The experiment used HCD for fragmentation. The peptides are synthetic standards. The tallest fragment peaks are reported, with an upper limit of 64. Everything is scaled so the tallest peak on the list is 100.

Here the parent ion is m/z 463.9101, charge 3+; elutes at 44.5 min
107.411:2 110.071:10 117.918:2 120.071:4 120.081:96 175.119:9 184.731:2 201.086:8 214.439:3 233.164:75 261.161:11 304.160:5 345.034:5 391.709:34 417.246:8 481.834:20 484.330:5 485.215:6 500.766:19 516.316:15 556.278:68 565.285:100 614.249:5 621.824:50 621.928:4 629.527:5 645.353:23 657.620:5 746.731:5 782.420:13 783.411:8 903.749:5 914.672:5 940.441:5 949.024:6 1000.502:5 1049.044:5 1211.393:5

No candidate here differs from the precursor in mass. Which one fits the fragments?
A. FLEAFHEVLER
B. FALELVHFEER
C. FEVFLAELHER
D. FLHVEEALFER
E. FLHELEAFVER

Best fit: A
Matched b and y ions by option: 12 for A, 3 for B, 3 for C, 5 for D and 5 for E.

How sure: near certain
Ion assignments: immonium H = 110.07, immonium F = 120.08, y(1) = 175.12, int. EA = 201.09, a(2) = 233.16, b(2) = 261.16, y(2) = 304.16, y(6)++ = 391.71, y(3) = 417.25, int. EAFH = 485.22, y(8)++ = 500.77, y(4) = 516.32, y(9)-H2O++ = 556.28, y(9)++ = 565.29, y(10)++ = 621.82, y(5) = 645.35, y(6) = 782.42, y(8) = 1000.50